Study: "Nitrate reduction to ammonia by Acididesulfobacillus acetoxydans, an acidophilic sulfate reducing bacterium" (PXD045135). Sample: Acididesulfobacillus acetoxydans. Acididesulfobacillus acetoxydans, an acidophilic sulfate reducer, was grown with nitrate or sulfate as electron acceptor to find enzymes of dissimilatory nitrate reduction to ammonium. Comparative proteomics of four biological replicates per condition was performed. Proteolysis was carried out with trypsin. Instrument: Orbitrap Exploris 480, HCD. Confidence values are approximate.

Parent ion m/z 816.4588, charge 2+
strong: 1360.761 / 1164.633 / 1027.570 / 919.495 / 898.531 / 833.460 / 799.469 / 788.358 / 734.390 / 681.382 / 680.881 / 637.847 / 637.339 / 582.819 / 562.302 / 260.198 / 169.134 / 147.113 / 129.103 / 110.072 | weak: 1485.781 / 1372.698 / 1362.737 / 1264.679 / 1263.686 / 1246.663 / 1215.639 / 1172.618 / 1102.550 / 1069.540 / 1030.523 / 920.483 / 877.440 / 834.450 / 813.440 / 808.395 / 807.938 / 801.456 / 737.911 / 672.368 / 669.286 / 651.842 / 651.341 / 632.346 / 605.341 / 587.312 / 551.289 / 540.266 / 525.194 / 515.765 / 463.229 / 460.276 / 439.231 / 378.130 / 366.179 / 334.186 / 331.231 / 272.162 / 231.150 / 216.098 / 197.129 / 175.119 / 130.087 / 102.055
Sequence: TGIPVHEVPLEEALK (very high)
Formula: C74H122N18O23 | Calculated mass: 1630.8930 Da | Mass error: +6.1 ppm | Matched intensity: 77% | Backbone bonds with an ion: 10 of 14 | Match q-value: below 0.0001 | Protein's organism: Acididesulfobacillus acetoxydans
Fragment matches:
* 102.055 = imm(E)
* 110.072 = imm(H)
* 129.103 = y(1)-H2O
* 130.087 = y(1)-NH3
* 147.113 = y(1)
* 169.134 = internal-PV-CO
* 197.129 = internal-PV
* 260.198 = y(2)
* 272.162 = b(3)
* 331.231 = y(3)
* 334.186 = internal-PVH
* 366.179 = internal-VHE
* 460.276 = y(4)
* 463.229 = internal-PVHE
* 540.266 = internal-PLEEA
* 562.302 = internal-PVHEV
* 582.819 = y(10)²⁺
* 605.341 = b(6)
* 632.346 = y(11)²⁺
* 651.341 = b(12)²⁺
* 651.842 = b(12)²⁺ iso1
* 672.368 = y(12)-NH3²⁺
* 680.881 = y(12)²⁺
* 681.382 = y(12)²⁺ iso1
* 734.390 = b(7)
* 799.469 = y(7)
* 807.938 = precursor-NH3²⁺
* 833.460 = b(8)
* 898.531 = y(8)
* 1027.570 = y(9)
* 1164.633 = y(10)
* 1172.618 = b(11)
* 1246.663 = y(11)-NH3
* 1263.686 = y(11)
* 1264.679 = y(11) iso1
* 1360.761 = y(12)
* 1372.698 = b(13)
* 1485.781 = b(14)